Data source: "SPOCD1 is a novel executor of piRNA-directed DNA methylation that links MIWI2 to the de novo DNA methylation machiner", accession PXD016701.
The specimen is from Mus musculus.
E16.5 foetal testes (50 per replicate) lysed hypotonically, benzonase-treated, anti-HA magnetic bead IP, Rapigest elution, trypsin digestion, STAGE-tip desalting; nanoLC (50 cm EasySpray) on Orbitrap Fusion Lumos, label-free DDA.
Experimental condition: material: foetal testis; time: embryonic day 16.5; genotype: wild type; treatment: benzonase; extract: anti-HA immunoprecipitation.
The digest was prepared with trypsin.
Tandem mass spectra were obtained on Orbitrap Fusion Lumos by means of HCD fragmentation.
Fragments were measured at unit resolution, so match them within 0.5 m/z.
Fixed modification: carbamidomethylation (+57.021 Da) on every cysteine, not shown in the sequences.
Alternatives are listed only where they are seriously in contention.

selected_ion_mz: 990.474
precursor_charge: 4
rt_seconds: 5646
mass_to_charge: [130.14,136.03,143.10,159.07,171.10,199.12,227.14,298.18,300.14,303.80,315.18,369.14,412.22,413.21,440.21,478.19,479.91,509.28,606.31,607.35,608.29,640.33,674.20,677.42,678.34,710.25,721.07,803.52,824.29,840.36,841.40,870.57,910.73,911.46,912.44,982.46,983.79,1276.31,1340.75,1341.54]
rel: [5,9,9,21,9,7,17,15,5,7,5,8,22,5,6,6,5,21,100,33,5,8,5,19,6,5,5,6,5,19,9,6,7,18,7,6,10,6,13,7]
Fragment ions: 130.14 = y1-NH3, 136.03 = immonium Y, 143.10 = a2, 159.07 = immonium W, 171.10 = b2, 199.12 = b4 2+, 298.18 = y3-NH3, 300.14 = b3, 303.80 = y6 2+, 315.18 = y3, 369.14 = a4, 412.22 = y4, 413.21 = y4 13C, 509.28 = y5, 606.31 = y6, 607.35 = y6 13C, 640.33 = y13 2+, 677.42 = y7, 678.34 = y7 13C, 840.36 = y8, 841.40 = y8 13C, 870.57 = b15 2+, 911.46 = y9, 912.44 = y9 13C, 982.46 = y10, 1276.31 = b21 2+, 1340.75 = b22 2+
Putative peptide: GLEPPEEEKNPYKEVYTDM[+15.9949]WVEPEAAAYAPPPPAK
Estimated probability: 90%
Modifications: oxidation on M19
Formula: C181H264N40O58S
Intensity explained: 82%
Cleavages seen: 14 of 34
Taxon: Mus musculus
Observed mass: 3957.867 Da